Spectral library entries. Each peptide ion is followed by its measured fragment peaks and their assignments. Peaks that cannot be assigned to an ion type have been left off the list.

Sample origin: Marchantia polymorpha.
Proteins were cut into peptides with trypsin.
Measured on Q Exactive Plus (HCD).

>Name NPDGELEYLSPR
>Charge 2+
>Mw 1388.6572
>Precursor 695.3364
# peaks
1178.57 53% y10
1063.54 100% y9
1045.53 9% y9-H2O
1006.52 21% y8
877.48 78% y7
764.39 79% y6
746.38 9% y6-H2O
738.30 9% b7-NH3
686.33 14% parent-H2O(2+)
638.31 60% y11(2+)
635.35 80% y5
629.31 6% y11-H2O(2+)
626.28 6% b6
609.25 7% b6-NH3
513.19 14% b5
512.23 6% int. PDGEL
496.17 21% b5-NH3
472.29 39% y4
399.15 18% int. PDGE
384.15 7% b4
367.12 10% b4-NH3
359.20 68% y3
327.13 7% b3
310.10 29% b3-NH3
309.12 14% b3-H2O
302.10 8% int. DGE
272.17 37% y2
270.11 7% int. PDG
255.14 10% y2-NH3
243.13 8% int. EL
213.09 23% int. PD
212.10 41% b2
195.08 30% b2-NH3
185.09 20% int. SP
184.11 25% a2
175.12 13% y1
136.08 9% imm Y
$$$$
How sure: 99%

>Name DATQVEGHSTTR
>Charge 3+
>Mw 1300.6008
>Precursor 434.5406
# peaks
886.44 27% y8
787.37 41% y7
658.33 34% y6
601.30 11% y5
558.27 18% y10(2+)
549.27 8% y10-H2O(2+)
507.75 7% y9(2+)
499.24 47% y9-NH3(2+)
498.75 28% y9-H2O(2+)
464.25 41% y4
443.72 52% y8(2+)
423.20 7% int. VEGH
394.19 24% y7(2+)
385.18 25% y7-H2O(2+)
377.21 11% y3
329.67 27% y6(2+)
301.16 17% y5(2+)
230.11 43% int. TQ
212.10 11% int. TQ-H2O
187.07 43% b2
175.12 14% y1
159.08 100% a2
110.07 18% imm H
102.06 9% imm E
101.07 42% imm Q
$$$$
How sure: 99%

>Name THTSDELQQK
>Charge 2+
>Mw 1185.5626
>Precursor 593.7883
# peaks
948.46 57% y8
931.44 5% y8-NH3
930.45 7% y8-H2O
894.40 6% b8-H2O
847.41 19% y7
784.34 6% b7
760.38 4% y6
756.35 2% a7
671.26 10% b6
653.25 4% b6-H2O
645.35 6% y5
584.78 35% parent-H2O(2+)
543.27 16% y9(2+)
542.22 3% b5
534.26 15% y9-H2O(2+)
516.31 8% y4
433.15 3% int. TSDE
403.23 6% y3
386.20 6% y3-NH3
385.22 6% y3-H2O
340.16 11% b3
322.15 2% b3-H2O
275.17 10% y2
258.14 13% y2-NH3
257.16 6% y2-H2O
257.13 3% int. QQ
242.15 3% int. LQ
239.11 100% b2
221.10 4% b2-H2O
211.12 9% a2
147.11 12% y1
130.09 5% y1-NH3
129.10 13% y1-H2O
110.07 10% imm H
101.07 7% imm Q
$$$$
How sure: 99%

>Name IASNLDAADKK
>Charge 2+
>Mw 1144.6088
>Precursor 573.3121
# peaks
1032.53 46% y10
1015.51 9% y10-NH3
1014.52 7% y10-H2O
961.50 100% y9
944.47 15% y9-NH3
874.46 25% y8
760.42 27% y7
647.33 48% y6
532.31 26% y5
516.77 46% y10(2+)
507.77 5% y10-H2O(2+)
481.25 52% y9(2+)
472.74 8% y9-NH3(2+)
472.25 9% y9-H2O(2+)
461.27 13% y4
390.24 9% y3
386.21 11% b4
368.19 6% b4-H2O
315.17 9% y6-H2O(2+)
275.21 42% y2
273.12 6% int. ASN
272.16 11% b3
258.15 21% y5-NH3(2+)
244.13 8% int. DK
202.08 24% int. SN
185.13 88% b2
159.08 6% int. AS
157.13 88% a2
147.11 35% y1
130.09 15% y1-NH3
129.10 53% y1-H2O
$$$$
How sure: 99%

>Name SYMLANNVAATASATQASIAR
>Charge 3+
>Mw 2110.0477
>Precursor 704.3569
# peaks
1218.64 23% y13
1200.63 16% y13-H2O
1147.60 18% y12
1129.59 12% y12-H2O
1076.57 25% y11
1058.56 9% y11-H2O
975.52 30% y10
964.45 5% b9
957.51 9% y10-H2O
947.43 6% b9-NH3
904.48 74% y9
893.42 11% b8
886.47 11% y9-H2O
876.39 7% b8-NH3
817.45 32% y8
794.35 9% b7
777.32 5% b7-NH3
746.41 65% y7
645.37 32% y6
566.26 7% b5
517.31 47% y5
495.22 10% b4
446.27 32% y4
443.74 6% y9-H2O(2+)
399.20 13% int. ANNV
382.14 45% b3
373.71 6% y7(2+)
359.24 11% y3
328.16 11% int. NNV
300.13 7% int. ANN
251.10 87% b2
246.15 16% y2
245.13 8% int. ML
230.11 9% int. TQ
229.09 9% int. NN
223.11 100% a2
217.14 10% int. ML-CO
200.10 17% int. QA
186.09 6% int. AN
175.12 18% y1
173.09 10% int. AT
155.08 9% int. AT-H2O
145.10 8% int. AT-CO
136.08 17% imm Y
104.05 23% imm M
101.07 8% imm Q
$$$$
How sure: 99%